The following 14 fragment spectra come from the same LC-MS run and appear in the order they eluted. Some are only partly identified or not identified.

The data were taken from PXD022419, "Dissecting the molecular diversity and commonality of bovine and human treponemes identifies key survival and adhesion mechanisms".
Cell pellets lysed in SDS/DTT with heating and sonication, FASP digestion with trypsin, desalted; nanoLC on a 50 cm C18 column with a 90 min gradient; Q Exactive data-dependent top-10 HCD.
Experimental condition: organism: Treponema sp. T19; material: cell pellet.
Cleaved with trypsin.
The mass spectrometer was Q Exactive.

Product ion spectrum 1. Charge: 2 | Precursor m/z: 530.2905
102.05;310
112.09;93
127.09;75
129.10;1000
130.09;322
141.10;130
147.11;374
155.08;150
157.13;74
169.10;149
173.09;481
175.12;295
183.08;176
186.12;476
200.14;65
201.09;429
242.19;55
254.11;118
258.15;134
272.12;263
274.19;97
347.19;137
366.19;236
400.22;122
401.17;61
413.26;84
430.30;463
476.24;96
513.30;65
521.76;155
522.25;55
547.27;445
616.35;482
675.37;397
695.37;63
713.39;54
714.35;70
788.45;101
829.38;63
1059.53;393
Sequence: EAALKAEAEK
Match confidence: very high, 99%
Modifications: none
Cleavages seen: 7 of 9
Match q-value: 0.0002
Source protein: Ion-translocating oxidoreductase complex subunit E (rnfE, A0AA87NNU9)
Position in protein: 237-246
Stretches of unproven order: E1-A2, A8-E9
Peaks accounted for:
- 147.11: y1
- 347.19: y3
- 476.24: y4
- 547.27: y5
- 675.37: y6
- 788.45: y7
- 201.09: b2
- 272.12: b3
- 513.30: b5
- 713.39: b7
- 129.10: y1-H2O
- 130.09: y1-NH3
- 258.15: y2-H2O
- 183.08: b2-H2O
- 254.11: b3-H2O
- 695.37: b7-H2O
- 102.05: a1
- 173.09: a2
- 200.14: internal KA
- 242.19: internal LK
- 400.22: internal KAEA
- 401.17: internal AEAE

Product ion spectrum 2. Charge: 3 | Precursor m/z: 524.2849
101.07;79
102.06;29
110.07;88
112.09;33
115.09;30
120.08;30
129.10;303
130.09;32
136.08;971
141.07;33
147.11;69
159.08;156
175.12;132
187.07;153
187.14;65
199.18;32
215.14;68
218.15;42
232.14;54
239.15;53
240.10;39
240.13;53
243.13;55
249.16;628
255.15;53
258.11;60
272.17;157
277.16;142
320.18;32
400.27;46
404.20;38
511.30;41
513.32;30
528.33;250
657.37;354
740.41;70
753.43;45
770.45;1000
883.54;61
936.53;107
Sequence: KYTNQPVSHELVR
Match confidence: moderate, 65%
Runners-up: TGTTRSQVKHVDNK - very low, 10%
Peaks accounted for under the best match:
- 175.12: y1
- 740.41: y6
- 936.53: y8
- 101.07: immonium Q
- 102.06: immonium E
- 110.07: immonium H
- 112.09: immonium R-NH3
- 136.08: immonium Y

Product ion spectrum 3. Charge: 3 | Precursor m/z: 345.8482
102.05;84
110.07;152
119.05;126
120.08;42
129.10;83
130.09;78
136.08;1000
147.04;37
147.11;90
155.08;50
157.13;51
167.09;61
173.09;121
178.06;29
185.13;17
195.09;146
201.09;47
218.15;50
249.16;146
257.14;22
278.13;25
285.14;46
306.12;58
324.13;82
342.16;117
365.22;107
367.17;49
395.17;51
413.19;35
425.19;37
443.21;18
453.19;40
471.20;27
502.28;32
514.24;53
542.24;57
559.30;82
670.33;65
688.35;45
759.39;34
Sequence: YIAEGHFAK
Match confidence: very high, 99%
Modifications: none
Cleavages seen: 7 of 8
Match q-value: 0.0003
Source protein: Carbamate kinase (HMPREF9195_01152, A0AA87TGI9)
Position in protein: 261-269
Stretches of unproven order: Y1-I2
Peaks accounted for:
- 147.11: y1
- 218.15: y2
- 365.22: y3
- 502.28: y4
- 559.30: y5
- 688.35: y6
- 759.39: y7
- 129.10: y1-H2O
- 130.09: y1-NH3
- 670.33: y6-H2O
- 249.16: a2
- 157.13: internal IA-CO
- 167.09: internal GH-CO
- 173.09: internal AE-CO
- 185.13: internal IA
- 195.09: internal GH
- 201.09: internal AE
- 257.14: internal HF-CO
- 285.14: internal HF
- 306.12: internal EGH-H2O
- 324.13: internal EGH
- 342.16: internal GHF
- 395.17: internal AEGH
- 413.19: internal GHFA
- 471.20: internal EGHF
- 110.07: immonium H
- 120.08: immonium F
- 136.08: immonium Y

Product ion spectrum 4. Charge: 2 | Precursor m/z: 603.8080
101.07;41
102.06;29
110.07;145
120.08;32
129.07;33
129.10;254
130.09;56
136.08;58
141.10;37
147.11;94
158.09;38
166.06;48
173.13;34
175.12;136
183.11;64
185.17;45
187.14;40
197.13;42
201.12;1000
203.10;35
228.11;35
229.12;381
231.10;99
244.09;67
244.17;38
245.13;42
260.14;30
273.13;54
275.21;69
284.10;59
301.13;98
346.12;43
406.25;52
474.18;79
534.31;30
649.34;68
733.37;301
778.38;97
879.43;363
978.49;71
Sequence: DLVTEDQMKK
Match confidence: very high, 99%
Modifications: none
Cleavages seen: 8 of 9
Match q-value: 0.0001
Source protein: CobW C-terminal domain-containing protein (HMPREF9195_02029, A0AA87TE72)
Position in protein: 173-182
Stretches of unproven order: D1-L2
Peaks accounted for:
- 147.11: y1
- 275.21: y2
- 406.25: y3
- 534.31: y4
- 649.34: y5
- 778.38: y6
- 879.43: y7
- 978.49: y8
- 229.12: b2
- 129.10: y1-H2O
- 130.09: y1-NH3
- 201.12: a2
- 203.10: internal TE-CO
- 231.10: internal TE
- 244.09: internal DQ
- 260.14: internal MK
- 346.12: internal TED
- 474.18: internal TEDQ
- 101.07: immonium Q
- 102.06: immonium E

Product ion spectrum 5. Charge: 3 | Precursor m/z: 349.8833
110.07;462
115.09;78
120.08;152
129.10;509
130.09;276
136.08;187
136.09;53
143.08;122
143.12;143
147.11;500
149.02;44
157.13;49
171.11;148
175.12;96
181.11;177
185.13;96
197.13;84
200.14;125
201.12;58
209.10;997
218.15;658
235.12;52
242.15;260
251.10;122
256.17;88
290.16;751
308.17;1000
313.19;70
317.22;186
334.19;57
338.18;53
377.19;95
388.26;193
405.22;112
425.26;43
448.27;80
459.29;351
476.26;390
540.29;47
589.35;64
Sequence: HAVPAIAAVAK
Match confidence: very high, 99%
Modifications: none
Cleavages seen: 8 of 10
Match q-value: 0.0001
Source protein: Glycine/betaine/sarcosine/D-proline reductase family selenoprotein B (HMPREF9195_00486, A0AA87TFR0)
Position in protein: 143-153
Stretches of unproven order: H1-A2, P4-A5
Peaks accounted for:
- 147.11: y1
- 218.15: y2
- 317.22: y3
- 388.26: y4
- 459.29: y5
- 209.10: b2
- 308.17: b3
- 476.26: b5
- 589.35: b6
- 129.10: y1-H2O
- 130.09: y1-NH3
- 200.14: y2-H2O
- 201.12: y2-NH3
- 290.16: b3-H2O
- 181.11: a2
- 448.27: a5
- 115.09: internal AA-CO
- 143.08: internal AA
- 143.12: internal AV-CO
- 157.13: internal AI-CO
- 171.11: internal AV
- 185.13: internal AI
- 197.13: internal VP
- 242.15: internal AAV
- 256.17: internal AIA
- 313.19: internal AAVA
- 110.07: immonium H

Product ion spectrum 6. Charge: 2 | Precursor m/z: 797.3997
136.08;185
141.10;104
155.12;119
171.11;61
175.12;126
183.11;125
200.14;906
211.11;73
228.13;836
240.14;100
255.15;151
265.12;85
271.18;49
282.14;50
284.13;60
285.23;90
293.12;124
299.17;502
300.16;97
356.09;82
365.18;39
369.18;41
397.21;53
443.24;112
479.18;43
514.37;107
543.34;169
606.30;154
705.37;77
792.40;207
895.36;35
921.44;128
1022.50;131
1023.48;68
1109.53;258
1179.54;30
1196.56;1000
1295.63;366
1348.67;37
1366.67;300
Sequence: NIAVSSTESVYGNPR
Match confidence: very high, 99%
Modifications: none
Cleavages seen: 11 of 14
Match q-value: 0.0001
Source protein: Dipeptidase (HMPREF9195_01926, A0AA87NL07)
Position in protein: 98-112
Stretches of unproven order: N1-I2, G12-P14
Peaks accounted for:
- 175.12: y1
- 443.24: y4
- 606.30: y5
- 705.37: y6
- 792.40: y7
- 921.44: y8
- 1022.50: y9
- 1109.53: y10
- 1196.56: y11
- 1295.63: y12
- 1366.67: y13
- 228.13: b2
- 299.17: b3
- 255.15: y2-NH3
- 369.18: y3-NH3
- 1179.54: y11-NH3
- 1348.67: y13-H2O
- 211.11: b2-NH3
- 282.14: b3-NH3
- 200.14: a2
- 271.18: a3
- 171.11: internal AV
- 136.08: immonium Y

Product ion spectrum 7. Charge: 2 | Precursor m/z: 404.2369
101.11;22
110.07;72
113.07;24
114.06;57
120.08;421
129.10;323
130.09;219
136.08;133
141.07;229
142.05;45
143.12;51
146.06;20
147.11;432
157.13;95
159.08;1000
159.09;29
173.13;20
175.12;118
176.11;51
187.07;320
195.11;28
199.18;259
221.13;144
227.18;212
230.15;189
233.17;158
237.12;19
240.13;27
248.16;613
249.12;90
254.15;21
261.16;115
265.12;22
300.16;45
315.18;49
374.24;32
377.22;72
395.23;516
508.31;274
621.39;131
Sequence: DALIFTK
Match confidence: high, 95%
Modifications: none
Cleavages seen: 5 of 6
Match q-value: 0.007
Stretches of unproven order: D1-A2
Peaks accounted for:
- 147.11: y1
- 248.16: y2
- 395.23: y3
- 508.31: y4
- 621.39: y5
- 187.07: b2
- 300.16: b3
- 129.10: y1-H2O
- 130.09: y1-NH3
- 230.15: y2-H2O
- 377.22: y3-H2O
- 159.08: a2
- 199.18: internal LI-CO
- 221.13: internal FT-CO
- 227.18: internal LI
- 233.17: internal IF-CO
- 249.12: internal FT
- 261.16: internal IF
- 374.24: internal LIF
- 101.11: immonium K
- 120.08: immonium F

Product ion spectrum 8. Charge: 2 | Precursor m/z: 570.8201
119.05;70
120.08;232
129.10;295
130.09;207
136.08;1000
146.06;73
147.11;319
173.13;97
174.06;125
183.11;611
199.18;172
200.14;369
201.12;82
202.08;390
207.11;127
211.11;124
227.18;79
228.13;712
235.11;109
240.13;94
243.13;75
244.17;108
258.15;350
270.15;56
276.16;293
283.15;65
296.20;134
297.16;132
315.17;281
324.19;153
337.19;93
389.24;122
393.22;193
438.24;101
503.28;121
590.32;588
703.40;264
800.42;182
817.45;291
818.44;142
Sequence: (pyro)-QVINLSNIEK
Match confidence: very high, 99%
Modifications: cyclisation to pyroglutamate on the N-terminus
Cleavages seen: 8 of 9
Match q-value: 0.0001
Source protein: Uridylate kinase (HMPREF9195_01489, A0AA87NPX6)
Position in protein: 139-148
Stretches of unproven order: Q1-V2
Peaks accounted for:
- 147.11: y1
- 276.16: y2
- 389.24: y3
- 503.28: y4
- 590.32: y5
- 703.40: y6
- 817.45: y7
- 211.11: b2
- 324.19: b3
- 438.24: b4
- 129.10: y1-H2O
- 130.09: y1-NH3
- 258.15: y2-H2O
- 800.42: y7-NH3
- 183.11: a2
- 296.20: a3
- 173.13: internal LS-CO
- 200.14: internal IN-CO
- 201.12: internal LS
- 202.08: internal SN
- 228.13: internal IN
- 243.13: internal IE
- 297.16: internal NLS-H2O
- 315.17: internal NLS

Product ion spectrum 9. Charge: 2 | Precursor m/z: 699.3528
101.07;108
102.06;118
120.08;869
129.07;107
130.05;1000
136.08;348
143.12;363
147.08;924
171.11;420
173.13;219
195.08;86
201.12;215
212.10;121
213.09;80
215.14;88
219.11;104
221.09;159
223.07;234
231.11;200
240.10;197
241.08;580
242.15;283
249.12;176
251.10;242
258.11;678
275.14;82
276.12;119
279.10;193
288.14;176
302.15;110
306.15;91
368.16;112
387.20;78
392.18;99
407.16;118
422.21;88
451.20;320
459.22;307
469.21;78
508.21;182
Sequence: AVAFTQYDIIEQ
Match confidence: high, 90%
Modifications: none
Cleavages seen: 4 of 11
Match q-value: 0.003
Source protein: Flagellar protein FliL (HMPREF9195_01567, A0AA87NLV5)
Position in protein: 172-183
Stretches of unproven order: A1-V2, F4-I10
Peaks accounted for:
- 147.08: y1
- 276.12: y2
- 171.11: b2
- 242.15: b3
- 129.07: y1-H2O
- 130.05: y1-NH3
- 258.11: y2-H2O
- 143.12: a2
- 219.11: internal AF
- 231.11: internal FT-H2O
- 249.12: internal FT
- 251.10: internal YD-CO
- 279.10: internal YD
- 392.18: internal YDI
- 407.16: internal QYD
- 508.21: internal TQYD
- 101.07: immonium Q
- 102.06: immonium E
- 120.08: immonium F
- 136.08: immonium Y

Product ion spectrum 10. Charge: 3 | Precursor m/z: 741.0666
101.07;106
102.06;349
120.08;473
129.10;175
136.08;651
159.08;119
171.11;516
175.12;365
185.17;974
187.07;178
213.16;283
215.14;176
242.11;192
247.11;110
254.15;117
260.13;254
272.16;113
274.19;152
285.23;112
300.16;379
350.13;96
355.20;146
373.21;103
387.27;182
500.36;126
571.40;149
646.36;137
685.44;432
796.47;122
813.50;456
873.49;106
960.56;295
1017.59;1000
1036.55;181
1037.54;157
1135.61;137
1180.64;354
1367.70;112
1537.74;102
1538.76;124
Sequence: VITGTLVSDAEVYNINEQKK
Match confidence: high, 90%
Modifications: none
Cleavages seen: 6 of 19
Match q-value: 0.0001
Source protein: Elongation factor G (HMPREF9195_01723, A0AA87TE98)
Position in protein: 322-341
Stretches of unproven order: V1-I2, T3-V7, S8-E11, N14-I15, N16-K20
Peaks accounted for:
- 646.36: y5
- 873.49: y7
- 1036.55: y8
- 1135.61: y9
- 1537.74: y13
- 213.16: b2
- 129.10: y1-H2O
- 185.17: a2
- 242.11: internal TGT-H2O
- 254.15: internal ITG-H2O
- 260.13: internal TGT
- 272.16: internal ITG
- 373.21: internal ITGT
- 101.07: immonium Q
- 102.06: immonium E
- 136.08: immonium Y
Probably mixed in: LGEYGFQNALIVR/2 at m/z 740.40, with b2 171.11, y1 175.12, y2 274.19, b3 300.16, y3 387.27, y4 500.36, y5 571.40, y6 685.44, y7 813.50, y8 960.56, y9 1017.59

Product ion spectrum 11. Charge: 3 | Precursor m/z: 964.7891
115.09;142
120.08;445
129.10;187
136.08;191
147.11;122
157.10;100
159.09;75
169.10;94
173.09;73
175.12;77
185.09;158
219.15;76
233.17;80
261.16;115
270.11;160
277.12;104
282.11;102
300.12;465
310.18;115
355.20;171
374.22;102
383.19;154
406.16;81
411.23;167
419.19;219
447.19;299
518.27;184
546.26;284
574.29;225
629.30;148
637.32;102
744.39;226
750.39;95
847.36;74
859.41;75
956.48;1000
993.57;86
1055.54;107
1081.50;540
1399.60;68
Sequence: AAPSDFVWDGKNDTGEFVPDGIYTYK
Match confidence: high, 90%
Modifications: none
Cleavages seen: 7 of 25
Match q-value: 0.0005
Source protein: OmpA-like domain-containing protein (HMPREF9195_00885, A0AA87NSX2)
Position in protein: 531-556
Stretches of unproven order: A1-F17, P19-D20, G21-I22
Peaks accounted for:
- 147.11: y1
- 310.18: y2
- 411.23: y3
- 574.29: y4
- 744.39: y6
- 956.48: y8
- 1055.54: y9
- 129.10: y1-H2O
- 115.09: a2
- 270.11: internal PDG
- 282.11: internal PSD-H2O
- 300.12: internal PSD
- 383.19: internal PDGI
- 447.19: internal PSDF
- 546.26: internal PSDFV
- 120.08: immonium F
- 136.08: immonium Y
- 159.09: immonium W

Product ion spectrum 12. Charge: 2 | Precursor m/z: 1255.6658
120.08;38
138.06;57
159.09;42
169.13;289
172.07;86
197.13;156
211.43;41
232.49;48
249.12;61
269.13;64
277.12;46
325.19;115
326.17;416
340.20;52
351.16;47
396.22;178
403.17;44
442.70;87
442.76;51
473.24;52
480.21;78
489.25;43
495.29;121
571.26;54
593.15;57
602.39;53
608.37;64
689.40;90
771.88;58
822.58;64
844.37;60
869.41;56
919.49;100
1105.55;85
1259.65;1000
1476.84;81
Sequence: GNPVEFPLNAVIPGWTEGLQLMK
Match confidence: high, 90%
Modifications: none
Cleavages seen: 6 of 22
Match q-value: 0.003
Source protein: Peptidyl-prolyl cis-trans isomerase (HMPREF9195_00806, A0AA87TFA8)
Position in protein: 183-205
Stretches of unproven order: G1-N2, V4-I12, P13-G14, T16-E17, G18-K23
Peaks accounted for:
- 689.40: y6
- 919.49: y8
- 1105.55: y9
- 1259.65: y11
- 172.07: b2
- 269.13: b3
- 351.16: b4-NH3
- 480.21: b5-NH3
- 169.13: internal PV-CO
- 197.13: internal PV
- 249.12: internal EF-CO
- 277.12: internal EF
- 325.19: internal PLN
- 326.17: internal PVE
- 396.22: internal PLNA
- 473.24: internal PVEF
- 495.29: internal PLNAV
- 608.37: internal PLNAVI
- 120.08: immonium F
- 159.09: immonium W

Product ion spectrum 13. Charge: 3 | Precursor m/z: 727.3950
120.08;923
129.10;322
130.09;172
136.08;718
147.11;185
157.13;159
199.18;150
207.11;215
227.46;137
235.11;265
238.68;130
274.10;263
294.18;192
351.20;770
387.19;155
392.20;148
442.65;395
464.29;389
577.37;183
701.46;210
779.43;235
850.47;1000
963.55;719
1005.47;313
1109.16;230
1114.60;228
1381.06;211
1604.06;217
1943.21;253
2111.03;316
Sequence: YAVGVANGSDALVIASDILGFK
Match confidence: high, 90%
Modifications: none
Cleavages seen: 10 of 21
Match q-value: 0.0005
Stretches of unproven order: Y1-A2, V3-A11, L12-V13, S16-D17
Peaks accounted for:
- 147.11: y1
- 294.18: y2
- 351.20: y3
- 464.29: y4
- 577.37: y5
- 779.43: y7
- 850.47: y8
- 963.55: y9
- 235.11: b2
- 1005.47: b11
- 129.10: y1-H2O
- 130.09: y1-NH3
- 207.11: a2
- 274.10: internal SDA
- 387.19: internal SDAL
- 120.08: immonium F
- 136.08: immonium Y

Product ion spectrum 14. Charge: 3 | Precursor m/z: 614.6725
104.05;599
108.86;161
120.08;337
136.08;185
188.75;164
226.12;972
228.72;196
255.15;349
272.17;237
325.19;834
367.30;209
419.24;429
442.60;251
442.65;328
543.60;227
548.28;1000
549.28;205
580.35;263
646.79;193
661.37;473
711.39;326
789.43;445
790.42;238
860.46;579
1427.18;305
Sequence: GTPQVLAAMLAQIEFPR
Match confidence: high, 90%
Modifications: none
Cleavages seen: 6 of 16
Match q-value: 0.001
Source protein: Ig-like domain-containing protein (HMPREF9195_00750, A0AA87TFF9)
Position in protein: 1265-1281
Stretches of unproven order: G1-L10, P16-R17
Peaks accounted for:
- 272.17: y2
- 419.24: y3
- 548.28: y4
- 661.37: y5
- 789.43: y6
- 860.46: y7
- 255.15: y2-NH3
- 226.12: internal PQ
- 325.19: internal PQV
- 580.35: internal PQVLAA
- 104.05: immonium M
- 120.08: immonium F